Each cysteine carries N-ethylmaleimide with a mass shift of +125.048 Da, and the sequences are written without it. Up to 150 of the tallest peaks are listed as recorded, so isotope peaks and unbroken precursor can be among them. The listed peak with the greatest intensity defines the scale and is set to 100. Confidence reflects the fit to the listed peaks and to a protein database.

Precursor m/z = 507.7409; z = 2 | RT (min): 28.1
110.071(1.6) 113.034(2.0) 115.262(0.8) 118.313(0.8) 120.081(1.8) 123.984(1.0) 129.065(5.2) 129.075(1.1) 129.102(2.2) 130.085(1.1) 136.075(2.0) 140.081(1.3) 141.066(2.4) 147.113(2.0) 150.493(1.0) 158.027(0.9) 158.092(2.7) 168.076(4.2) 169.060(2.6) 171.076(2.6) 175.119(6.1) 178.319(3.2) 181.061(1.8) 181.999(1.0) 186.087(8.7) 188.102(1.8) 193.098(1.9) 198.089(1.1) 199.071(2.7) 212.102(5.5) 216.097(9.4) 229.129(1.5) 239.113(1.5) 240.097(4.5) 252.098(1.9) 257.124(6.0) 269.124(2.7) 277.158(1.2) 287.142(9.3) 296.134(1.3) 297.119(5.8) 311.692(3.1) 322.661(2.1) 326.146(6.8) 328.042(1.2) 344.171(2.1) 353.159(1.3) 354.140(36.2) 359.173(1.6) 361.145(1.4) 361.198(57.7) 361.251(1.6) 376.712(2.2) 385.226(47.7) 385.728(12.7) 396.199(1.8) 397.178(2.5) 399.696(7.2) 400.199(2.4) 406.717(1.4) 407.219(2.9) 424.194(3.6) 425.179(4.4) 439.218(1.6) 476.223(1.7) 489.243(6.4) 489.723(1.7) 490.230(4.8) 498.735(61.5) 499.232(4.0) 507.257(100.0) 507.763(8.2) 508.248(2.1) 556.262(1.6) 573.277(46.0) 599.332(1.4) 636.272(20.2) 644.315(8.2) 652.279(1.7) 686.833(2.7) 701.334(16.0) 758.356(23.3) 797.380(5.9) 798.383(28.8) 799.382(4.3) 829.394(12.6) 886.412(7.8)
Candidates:
1) QGAGGAPDWR - 0.99
Modifications: none
Calculated mass: 1013.4679 Da
Share of listed intensity explained: 52%
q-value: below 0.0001
Termini: one end was not made by the enzyme
Labelled peaks:
129.065	int. GA
158.092	a2
168.076	b2-H2O
169.060	b2-NH3
175.119	y1
186.087	b2
229.129	a3
239.113	b3-H2O
240.097	b3-NH3
257.124	b3
296.134	b4-H2O
297.119	b4-NH3
322.661	y5 2+
344.171	y2-NH3
353.159	b5-H2O
354.140	b5-NH3
361.198	y2
424.194	b6-H2O
425.179	b6-NH3
476.223	y3
498.735	parent-H2O 2+
499.232	parent-H2O 2+ isotope
573.277	y4
636.272	b8-H2O
644.315	y5
701.334	y6
758.356	y7
829.394	y8
886.412	y9

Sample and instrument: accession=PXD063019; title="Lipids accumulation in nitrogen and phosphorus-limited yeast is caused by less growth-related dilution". Species listed for the study: Yarrowia lipolytica and Rhodotorula toruloides. Proteolytic enzyme: trypsin. The peptide ions were fragmented by HCD.